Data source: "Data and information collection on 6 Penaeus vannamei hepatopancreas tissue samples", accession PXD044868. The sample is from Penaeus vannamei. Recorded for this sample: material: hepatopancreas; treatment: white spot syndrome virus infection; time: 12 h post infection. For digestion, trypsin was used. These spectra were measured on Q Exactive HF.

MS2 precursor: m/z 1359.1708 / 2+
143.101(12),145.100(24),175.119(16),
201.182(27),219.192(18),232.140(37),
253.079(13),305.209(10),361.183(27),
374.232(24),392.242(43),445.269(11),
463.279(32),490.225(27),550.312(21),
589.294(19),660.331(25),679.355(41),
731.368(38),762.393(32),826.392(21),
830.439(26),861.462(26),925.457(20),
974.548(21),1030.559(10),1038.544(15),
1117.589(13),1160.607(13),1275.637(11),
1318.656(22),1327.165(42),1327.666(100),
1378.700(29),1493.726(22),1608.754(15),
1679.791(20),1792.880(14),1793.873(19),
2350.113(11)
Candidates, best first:
  [+304.2054]-SASEM[+15.9949]VLADDNFSSIVAAVEEGR (confidence 99%)
Modified residues: an iTRAQ 8-plex tag on the N-terminus and oxidation on M5
Calculated monoisotopic mass: 2716.3168 Da
Mass error: +3.8 ppm
Bonds covered: 20 of 22
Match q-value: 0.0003
Measured neutral mass: 2716.327 Da
Peak labels: parent-CH4SO++ M+1 (1327.666), b1 (392.242), parent-CH4SO++ (1327.165), b4 (679.355), y7 (731.368), y2 (232.140), b2 (463.279), b5-CH4SO (762.393), y13 (1378.700), y4 (490.225), y3 (361.183), b6-CH4SO (861.462), y8 (830.439), y6 (660.331), y14 (1493.726), b5 (826.392), b3 (550.312), b7-CH4SO (974.548), b6 (925.457), y16 (1679.791), y5 (589.294), y17 M+1 (1793.873), y1 (175.119), y15 (1608.754), b7 (1038.544), y17 (1792.880), b9-CH4SO (1160.607), y11 (1117.589), b2-H2O (445.269), b10-CH4SO (1275.637), y10 (1030.559)